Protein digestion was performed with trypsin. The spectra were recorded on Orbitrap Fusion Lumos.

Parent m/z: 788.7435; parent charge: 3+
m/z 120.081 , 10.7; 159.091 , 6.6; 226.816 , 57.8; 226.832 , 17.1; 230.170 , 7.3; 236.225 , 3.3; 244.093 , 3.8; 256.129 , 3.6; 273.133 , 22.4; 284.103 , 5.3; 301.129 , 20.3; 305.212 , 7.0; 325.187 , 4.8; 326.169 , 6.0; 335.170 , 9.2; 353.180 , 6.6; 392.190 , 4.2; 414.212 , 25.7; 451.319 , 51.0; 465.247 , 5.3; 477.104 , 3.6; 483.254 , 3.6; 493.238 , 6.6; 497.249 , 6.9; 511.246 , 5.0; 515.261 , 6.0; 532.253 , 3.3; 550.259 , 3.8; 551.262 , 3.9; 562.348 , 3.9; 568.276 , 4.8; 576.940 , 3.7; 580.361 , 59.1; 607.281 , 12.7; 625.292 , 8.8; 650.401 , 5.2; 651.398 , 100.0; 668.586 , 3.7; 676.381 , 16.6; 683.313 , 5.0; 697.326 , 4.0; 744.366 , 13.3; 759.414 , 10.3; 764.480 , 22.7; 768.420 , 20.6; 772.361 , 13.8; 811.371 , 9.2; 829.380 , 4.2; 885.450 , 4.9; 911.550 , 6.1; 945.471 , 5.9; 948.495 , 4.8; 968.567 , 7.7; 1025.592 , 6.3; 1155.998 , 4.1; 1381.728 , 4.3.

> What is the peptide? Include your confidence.
1. NWLTADGAPGPTGTGGFIAEK(tmtpro) (0.99)

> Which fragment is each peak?
451.319 -> y1, 580.361 -> y2, 651.398 -> y3, 764.480 -> y4, 911.550 -> y5, 968.567 -> y6, 1025.592 -> y7, 768.420 -> y13^2+, 301.129 -> b2, 414.212 -> b3, 515.261 -> b4, 829.380 -> b8, 562.348 -> y2-H2O, 759.414 -> y13-H2O^2+, 284.103 -> b2-NH3, 497.249 -> b4-H2O, 683.313 -> b6-H2O, 811.371 -> b8-H2O, 273.133 -> a2, 244.093 -> internal ADG, 256.129 -> internal GPT, 353.180 -> internal PGPT, 511.246 -> internal PGPTGT, 120.081 -> imm. F, 159.091 -> imm. W, 305.212 -> cleaved tag